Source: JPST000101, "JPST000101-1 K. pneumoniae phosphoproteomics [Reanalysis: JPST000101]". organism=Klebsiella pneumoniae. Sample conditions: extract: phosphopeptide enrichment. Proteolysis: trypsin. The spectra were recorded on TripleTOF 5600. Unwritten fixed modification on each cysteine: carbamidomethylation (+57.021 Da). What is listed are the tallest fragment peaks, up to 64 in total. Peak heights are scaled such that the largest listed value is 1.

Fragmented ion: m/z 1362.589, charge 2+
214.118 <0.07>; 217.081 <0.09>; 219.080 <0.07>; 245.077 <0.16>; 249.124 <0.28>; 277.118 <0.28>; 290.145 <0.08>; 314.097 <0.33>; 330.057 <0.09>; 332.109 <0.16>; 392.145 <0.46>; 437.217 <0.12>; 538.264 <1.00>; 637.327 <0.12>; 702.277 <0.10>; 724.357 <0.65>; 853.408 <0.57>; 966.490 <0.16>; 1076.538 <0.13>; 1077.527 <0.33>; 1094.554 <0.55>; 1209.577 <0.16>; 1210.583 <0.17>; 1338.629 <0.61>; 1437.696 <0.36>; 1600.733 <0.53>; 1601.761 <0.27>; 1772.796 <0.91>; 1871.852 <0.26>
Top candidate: FEDESMNVGDYVEDQIESVTFDR
ID confidence: 0.99
Modifications: none
Monoisotopic mass: 2723.1545 Da
Matched intensity: 95%
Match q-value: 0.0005
Precursor neutral mass: 2723.163 Da
Peak labels:
290.145	y(2)+ +DR
437.217	y(3)+ +F
538.264	y(4)+ +T
637.327	y(5)+ +V
724.357	y(6)+ +S
853.408	y(7)+ +E
966.490	y(8)+ +I
1094.554	y(9)+ +Q
1209.577	y(10)+ +D
1338.629	y(11)+ +E
1437.696	y(12)+ +V
1600.733	y(13)+ +Y
1772.796	y(15)+ +GD
1871.852	y(16)+ +V
277.118	b(2)+ +FE
392.145	b(3)+ +D
1076.538	y(9)-H2O+
1077.527	y(9)-NH3+
249.124	a(2)+
214.118	NV internal
217.081	ES internal
219.080	SM internal
245.077	ED internal
314.097	DES-H2O internal
332.109	DES internal
1210.583	y(10)+ M+1